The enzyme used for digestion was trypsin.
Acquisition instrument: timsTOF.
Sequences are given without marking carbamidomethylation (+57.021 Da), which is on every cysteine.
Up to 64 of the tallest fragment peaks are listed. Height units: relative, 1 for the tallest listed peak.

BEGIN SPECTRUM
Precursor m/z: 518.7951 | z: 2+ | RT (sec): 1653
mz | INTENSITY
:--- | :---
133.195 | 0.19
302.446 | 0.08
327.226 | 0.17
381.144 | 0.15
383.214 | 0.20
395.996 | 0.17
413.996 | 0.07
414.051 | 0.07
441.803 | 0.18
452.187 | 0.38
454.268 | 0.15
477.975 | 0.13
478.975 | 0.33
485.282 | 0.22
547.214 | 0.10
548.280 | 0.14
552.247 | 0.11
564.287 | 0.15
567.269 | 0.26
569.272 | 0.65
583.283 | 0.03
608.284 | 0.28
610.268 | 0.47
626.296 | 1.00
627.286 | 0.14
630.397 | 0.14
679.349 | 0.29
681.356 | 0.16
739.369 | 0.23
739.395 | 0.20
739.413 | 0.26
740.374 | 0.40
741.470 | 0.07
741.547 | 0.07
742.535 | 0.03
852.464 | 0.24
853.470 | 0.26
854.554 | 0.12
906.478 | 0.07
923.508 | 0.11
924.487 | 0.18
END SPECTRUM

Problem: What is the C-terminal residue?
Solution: R = arginine.

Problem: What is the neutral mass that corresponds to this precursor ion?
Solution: 1035.576 Da. Working: subtract the proton mass 1.00728 from the m/z, then multiply by 2.

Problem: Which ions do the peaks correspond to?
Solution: 383.214 = y3; 569.272 = y5; 626.296 = y6; 739.395 = y7; 852.464 = y8; 923.508 = y9; 552.247 = y5-NH3; 608.284 = y6-H2O; 906.478 = y9-NH3; 853.470 = y8+i

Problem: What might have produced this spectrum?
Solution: LALIGDAAHR - 0.99